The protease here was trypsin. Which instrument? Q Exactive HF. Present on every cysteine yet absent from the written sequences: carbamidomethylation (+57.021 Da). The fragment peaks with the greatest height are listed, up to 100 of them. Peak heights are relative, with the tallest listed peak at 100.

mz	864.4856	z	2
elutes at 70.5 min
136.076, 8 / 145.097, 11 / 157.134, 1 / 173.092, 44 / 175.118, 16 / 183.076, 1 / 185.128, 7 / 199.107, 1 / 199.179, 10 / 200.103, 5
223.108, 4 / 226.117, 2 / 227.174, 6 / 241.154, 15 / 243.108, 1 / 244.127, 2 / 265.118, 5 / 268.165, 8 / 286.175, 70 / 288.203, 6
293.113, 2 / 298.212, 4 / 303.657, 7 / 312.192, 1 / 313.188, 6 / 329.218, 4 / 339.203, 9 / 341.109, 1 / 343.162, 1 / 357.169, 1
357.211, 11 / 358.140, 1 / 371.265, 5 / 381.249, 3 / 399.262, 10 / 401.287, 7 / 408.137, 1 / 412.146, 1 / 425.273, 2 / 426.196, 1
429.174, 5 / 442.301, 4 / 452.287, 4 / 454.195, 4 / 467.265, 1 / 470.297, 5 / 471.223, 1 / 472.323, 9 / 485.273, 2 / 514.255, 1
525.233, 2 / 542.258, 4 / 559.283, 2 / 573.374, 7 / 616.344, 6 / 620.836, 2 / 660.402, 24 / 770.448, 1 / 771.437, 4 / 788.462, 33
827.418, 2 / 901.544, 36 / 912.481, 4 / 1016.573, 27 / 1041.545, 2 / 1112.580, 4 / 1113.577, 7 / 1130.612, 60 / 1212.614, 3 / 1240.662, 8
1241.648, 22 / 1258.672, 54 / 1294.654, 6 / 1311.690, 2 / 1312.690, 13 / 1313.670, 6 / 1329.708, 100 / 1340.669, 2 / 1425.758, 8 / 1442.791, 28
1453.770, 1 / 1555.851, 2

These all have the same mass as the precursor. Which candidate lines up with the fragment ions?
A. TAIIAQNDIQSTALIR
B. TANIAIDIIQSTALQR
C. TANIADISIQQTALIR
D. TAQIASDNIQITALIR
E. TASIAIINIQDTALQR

Candidate A.

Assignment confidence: 0.99
Ions assigned: 145.097: a2, 157.134: AI-CO internal, 173.092: b2, 175.118: y1, 185.128: AI internal, 199.179: II-CO internal, 200.103: AQ internal, 227.174: II internal, 243.108: QN internal, 268.165: b3-H2O, 286.175: b3, 288.203: y2, 298.212: AII internal, 313.188: IAQ internal, 343.162: NDI internal, 371.265: a4, 381.249: b4-H2O, 399.262: b4, 401.287: y3, 429.174: AQND internal, 442.301: a5, 452.287: b5-H2O, 470.297: b5, 472.323: y4, 573.374: y5, 620.836: y11-H2O^2, 660.402: y6, 770.448: y7-H2O, 771.437: y7-NH3, 788.462: y7, 827.418: b8, 901.544: y8, 1016.573: y9, 1130.612: y10, 1240.662: y11-H2O, 1241.648: y11-NH3, 1258.672: y11, 1311.690: y12-H2O, 1312.690: y12-NH3, 1329.708: y12, 1425.758: y13-NH3, 1442.791: y13